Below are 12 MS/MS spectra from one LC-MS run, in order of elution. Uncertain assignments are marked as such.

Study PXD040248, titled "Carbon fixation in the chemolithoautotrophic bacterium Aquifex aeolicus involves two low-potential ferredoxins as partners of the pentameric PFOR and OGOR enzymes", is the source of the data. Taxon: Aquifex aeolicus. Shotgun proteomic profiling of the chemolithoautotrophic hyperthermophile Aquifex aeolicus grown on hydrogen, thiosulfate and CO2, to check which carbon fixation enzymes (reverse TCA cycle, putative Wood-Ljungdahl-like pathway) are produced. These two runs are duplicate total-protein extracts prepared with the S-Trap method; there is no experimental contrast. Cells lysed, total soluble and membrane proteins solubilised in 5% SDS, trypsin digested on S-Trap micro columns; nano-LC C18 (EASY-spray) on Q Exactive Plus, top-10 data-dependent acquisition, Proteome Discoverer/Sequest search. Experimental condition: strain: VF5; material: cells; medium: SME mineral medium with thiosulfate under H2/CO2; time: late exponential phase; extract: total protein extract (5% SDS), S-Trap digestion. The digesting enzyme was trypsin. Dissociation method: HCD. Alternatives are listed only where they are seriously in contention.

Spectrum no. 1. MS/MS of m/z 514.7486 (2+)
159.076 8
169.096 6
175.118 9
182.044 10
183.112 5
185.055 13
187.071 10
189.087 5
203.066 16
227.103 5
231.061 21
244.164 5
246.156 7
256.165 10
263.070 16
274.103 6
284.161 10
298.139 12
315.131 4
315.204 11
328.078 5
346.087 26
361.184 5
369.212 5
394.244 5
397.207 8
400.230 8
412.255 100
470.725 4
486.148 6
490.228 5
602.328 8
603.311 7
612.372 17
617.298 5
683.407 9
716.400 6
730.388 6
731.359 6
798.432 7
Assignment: DDDASIPPAK
Probability correct: 0.99
Elemental formula: C43H69N11O18
Bond coverage: 5 of 9
Peptide ends: one end was not made by the enzyme
Assignments:
int(AS)	159.076
int(PA)	169.096
int(DA)	187.071
a2	203.066
b2	231.061
int(DAS)	274.103
y3	315.204
b3-18	328.078
b3	346.087
int(ASIP)	369.212
y4-18	394.244
y4	412.255
b5-18	486.148
y6	612.372
y7	683.407
y8	798.432

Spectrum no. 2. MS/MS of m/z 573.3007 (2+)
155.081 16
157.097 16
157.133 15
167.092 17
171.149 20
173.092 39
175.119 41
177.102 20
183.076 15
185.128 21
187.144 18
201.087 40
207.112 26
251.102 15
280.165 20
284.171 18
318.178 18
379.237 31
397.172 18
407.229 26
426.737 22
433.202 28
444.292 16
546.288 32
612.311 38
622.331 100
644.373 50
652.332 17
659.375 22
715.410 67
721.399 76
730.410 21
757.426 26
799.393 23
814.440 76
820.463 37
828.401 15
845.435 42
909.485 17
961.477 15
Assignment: IAM(+15.99)GPTDGLVR
Probability correct: 0.99
Elemental formula: C48H84N14O16S
Bond coverage: 6 of 10
Peptide ends: one end was not made by the enzyme
Assignments:
a2	157.133
y1	175.119
b2	185.128
y5^2	280.165
y4	444.292
y7	757.426
y8	814.440
y9	961.477

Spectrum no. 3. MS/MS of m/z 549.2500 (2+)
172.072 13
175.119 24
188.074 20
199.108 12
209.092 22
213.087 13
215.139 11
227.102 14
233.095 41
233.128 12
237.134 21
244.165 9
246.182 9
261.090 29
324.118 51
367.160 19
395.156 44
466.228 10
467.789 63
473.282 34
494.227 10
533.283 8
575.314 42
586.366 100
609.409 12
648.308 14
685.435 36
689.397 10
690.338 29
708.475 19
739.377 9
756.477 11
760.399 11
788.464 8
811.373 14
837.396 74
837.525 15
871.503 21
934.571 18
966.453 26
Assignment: MEFDGETIR
Probability correct: 0.99
Elemental formula: C46H72N12O17S
Bond coverage: 5 of 8
Peptide ends: one end was not made by the enzyme
Assignments:
y1	175.119
a2	233.095
b2	261.090
y5	575.314
y6	690.338
y7	837.396
y8	966.453

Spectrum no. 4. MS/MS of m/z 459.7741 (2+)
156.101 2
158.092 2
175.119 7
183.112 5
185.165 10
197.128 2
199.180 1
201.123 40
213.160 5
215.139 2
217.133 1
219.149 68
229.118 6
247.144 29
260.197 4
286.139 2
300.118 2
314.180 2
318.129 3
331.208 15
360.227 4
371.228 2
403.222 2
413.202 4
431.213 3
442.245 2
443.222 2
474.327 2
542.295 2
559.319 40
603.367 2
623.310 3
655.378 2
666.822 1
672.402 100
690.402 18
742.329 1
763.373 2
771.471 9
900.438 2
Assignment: FVIVEGVR
Probability correct: 0.99
Elemental formula: C43H71N11O11
Bond coverage: 5 of 7
Peptide ends: one end was not made by the enzyme
Assignments:
y1-17	158.092
y1	175.119
int(VI-28)	185.165
int(VE-28)	201.123
int(VI)	213.160
a2	219.149
int(VE)	229.118
b2	247.144
int(VEG)	286.139
y3-17	314.180
y3	331.208
b3	360.227
y4-18	442.245
y4-17	443.222
y5-17	542.295
y5	559.319
y6-17	655.378
y6	672.402
y7	771.471

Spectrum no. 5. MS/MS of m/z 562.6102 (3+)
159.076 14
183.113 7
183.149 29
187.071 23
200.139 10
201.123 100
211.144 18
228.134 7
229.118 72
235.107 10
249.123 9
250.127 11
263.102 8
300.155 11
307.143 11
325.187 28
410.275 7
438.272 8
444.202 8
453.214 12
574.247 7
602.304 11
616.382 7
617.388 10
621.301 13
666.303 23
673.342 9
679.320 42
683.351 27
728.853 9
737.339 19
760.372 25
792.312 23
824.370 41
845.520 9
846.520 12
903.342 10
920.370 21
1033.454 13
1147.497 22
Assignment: DLVPLNIQSC(+57.02)THC(+57.02)K via the M+1 peak
Probability correct: 0.99
Elemental formula: C70H117N21O23S2
Bond coverage: 8 of 13
Assignments:
int(PL-28)	183.149
int(LN-28)	200.139
a2	201.123
int(PL)	211.144
int(LN)	228.134
b2	229.118
y2	307.143
int(PLN)	325.187
int(PLNI)	438.272
y3	444.202
y11^3	453.214
y9^2	574.247
y11^2	679.320
y12^2	728.853
y6	792.312
y7-17	903.342
y7	920.370
y8	1033.454
y9	1147.497

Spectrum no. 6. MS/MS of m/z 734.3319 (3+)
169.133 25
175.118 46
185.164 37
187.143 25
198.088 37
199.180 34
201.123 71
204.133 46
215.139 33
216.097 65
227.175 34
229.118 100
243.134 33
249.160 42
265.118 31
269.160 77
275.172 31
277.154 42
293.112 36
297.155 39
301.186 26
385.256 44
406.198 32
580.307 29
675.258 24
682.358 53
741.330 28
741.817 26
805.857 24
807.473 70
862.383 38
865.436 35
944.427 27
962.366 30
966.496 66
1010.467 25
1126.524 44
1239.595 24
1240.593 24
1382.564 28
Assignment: GGTVYLEVC(+57.02)N(+0.98)QC(+57.02)HPFYAGK
Probability correct: 0.70
Runners-up: GGTVYLEVC(+57.02)NQ(+0.98)C(+57.02)HPFYAGK - 0.20
Assignments for the first candidate:
b3-18	198.088
y2	204.133
b3	216.097
y3	275.172
b4-18	297.155
int(YLE)	406.198
y6	682.358
y12^2	741.330
y14^2	862.383
b12	1382.564

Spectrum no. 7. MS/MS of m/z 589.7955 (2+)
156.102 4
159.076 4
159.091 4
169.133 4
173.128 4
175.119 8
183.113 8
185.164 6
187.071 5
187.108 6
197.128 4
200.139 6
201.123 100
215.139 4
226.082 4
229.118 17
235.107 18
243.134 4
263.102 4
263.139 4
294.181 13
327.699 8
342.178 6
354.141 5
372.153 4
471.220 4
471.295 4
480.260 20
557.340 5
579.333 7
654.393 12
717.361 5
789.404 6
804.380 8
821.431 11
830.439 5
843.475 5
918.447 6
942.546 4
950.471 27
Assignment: DIENQVWFK
Probability correct: 0.99
Elemental formula: C55H79N13O16
Bond coverage: 5 of 8
Peptide ends: one end was not made by the enzyme
Assignments:
imm W	159.091
a2	201.123
int(IE-28)	215.139
b2	229.118
int(IE)	243.134
y2	294.181
int(NQV)	342.178
int(ENQ-18)	354.141
int(ENQ)	372.153
int(ENQV)	471.220
y3	480.260
y4	579.333
y6	821.431
y7	950.471

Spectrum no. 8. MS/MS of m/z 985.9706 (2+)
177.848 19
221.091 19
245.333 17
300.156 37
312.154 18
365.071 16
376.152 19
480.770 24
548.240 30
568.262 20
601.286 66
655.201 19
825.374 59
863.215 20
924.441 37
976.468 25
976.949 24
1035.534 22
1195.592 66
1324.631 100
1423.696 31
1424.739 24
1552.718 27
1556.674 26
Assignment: IGTM(+15.99)EVESALVSHPDVAEA
Probability correct: 0.90
Elemental formula: C83H135N21O32S
Bond coverage: 7 of 18
Peptide ends: one end was not made by the enzyme
Assignments:
int(VAE)	300.156
int(PDV)	312.154
int(M(+15.99)EV)	376.152
b5	548.240
y6	601.286
y8	825.374
y9	924.441
prec-18^2	976.949
y12	1195.592
y13	1324.631
y14	1423.696
y15	1552.718

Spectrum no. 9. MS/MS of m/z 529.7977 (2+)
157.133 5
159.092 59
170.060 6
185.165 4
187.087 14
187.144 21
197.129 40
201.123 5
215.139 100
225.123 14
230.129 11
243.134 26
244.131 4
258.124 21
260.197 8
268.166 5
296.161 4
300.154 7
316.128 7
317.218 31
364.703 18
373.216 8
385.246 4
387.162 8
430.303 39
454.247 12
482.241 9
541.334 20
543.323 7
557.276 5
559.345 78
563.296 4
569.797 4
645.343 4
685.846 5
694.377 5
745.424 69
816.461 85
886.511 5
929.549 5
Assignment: ELAWELGLK
Probability correct: 0.99
Elemental formula: C50H79N11O14
Bond coverage: 7 of 8
Peptide ends: one end was not made by the enzyme
Assignments:
imm W	159.092
a2	215.139
b2-18	225.123
int(AW-28)	230.129
b2	243.134
int(AW)	258.124
y2	260.197
b3-18	296.161
int(ELG)	300.154
int(WE)	316.128
y3	317.218
y6-17^2	364.703
y6^2	373.216
y4	430.303
b4-18	482.241
y5-18	541.334
y5	559.345
y6	745.424
y7	816.461
y8	929.549

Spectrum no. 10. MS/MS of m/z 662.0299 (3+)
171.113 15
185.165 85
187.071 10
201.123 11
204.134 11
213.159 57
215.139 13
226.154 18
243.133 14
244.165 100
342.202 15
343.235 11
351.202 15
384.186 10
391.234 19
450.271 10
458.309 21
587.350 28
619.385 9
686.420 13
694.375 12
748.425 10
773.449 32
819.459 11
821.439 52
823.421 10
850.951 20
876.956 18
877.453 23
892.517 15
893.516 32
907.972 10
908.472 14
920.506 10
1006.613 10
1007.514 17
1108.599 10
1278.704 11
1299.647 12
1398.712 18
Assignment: VLEPPKEIEEAELYVPK via the M+1 peak
Probability correct: 0.90
Elemental formula: C92H147N19O29
Bond coverage: 7 of 16
Assignments:
a2	185.165
b2	213.159
int(LE-28)	215.139
y2-18	226.154
int(LE)	243.133
y2	244.165
b3	342.202
y3	343.235
y5	619.385
int(PPKEIE)	694.375
y6	748.425
y7	819.459
y14^2	821.439
y15-18^2	876.956
y15-17^2	877.453

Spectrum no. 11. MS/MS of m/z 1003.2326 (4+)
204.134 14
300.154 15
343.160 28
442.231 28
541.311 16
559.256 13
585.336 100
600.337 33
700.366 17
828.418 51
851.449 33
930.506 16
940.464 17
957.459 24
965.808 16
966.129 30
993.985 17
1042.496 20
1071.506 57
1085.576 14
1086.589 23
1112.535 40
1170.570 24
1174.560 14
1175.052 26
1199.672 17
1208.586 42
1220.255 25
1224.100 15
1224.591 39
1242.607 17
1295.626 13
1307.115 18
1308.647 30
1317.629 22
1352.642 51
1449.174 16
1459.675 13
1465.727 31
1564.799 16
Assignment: YSVGDDKPLHPWEGETN(+0.98)LNYTGPKPPYEYLNVEGK via the M+2 peak
Probability correct: 0.25
Runners-up: YSVGDDKPLHPWEGETNLN(+0.98)YTGPKPPYEYLNVEGK via the M+2 peak - 0.25; another sequence or form - 0.50
Assignments for the first candidate:
y2	204.134
b9-18	957.459
y25^3	966.129
b10	1112.535
y32^3	1220.255
y22^2	1242.607
y23^2	1307.115
y11	1308.647

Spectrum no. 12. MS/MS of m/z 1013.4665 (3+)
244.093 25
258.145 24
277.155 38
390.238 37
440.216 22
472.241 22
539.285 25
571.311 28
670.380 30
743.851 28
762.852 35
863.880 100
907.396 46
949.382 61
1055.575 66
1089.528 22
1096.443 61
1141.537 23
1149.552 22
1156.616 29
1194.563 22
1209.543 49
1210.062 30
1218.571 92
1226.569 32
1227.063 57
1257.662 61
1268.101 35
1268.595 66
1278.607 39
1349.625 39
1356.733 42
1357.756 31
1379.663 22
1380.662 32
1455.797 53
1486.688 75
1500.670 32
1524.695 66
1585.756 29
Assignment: GEGM(+15.99)LVGNSSGGMFLVHAETEENPYVAAR
Probability correct: 0.90
Elemental formula: C129H200N36O45S2
Bond coverage: 9 of 28
Assignments:
b3	244.093
b5-64	440.216
b6-64	539.285
y13^2	743.851
y20^2	1089.528
y10	1149.552
y23-18^2	1209.543
y23-17^2	1210.062
y23^2	1218.571
y24^2	1268.101
y24^2 M+1	1268.595
y11	1278.607
y12	1349.625
y13	1486.688
y14	1585.756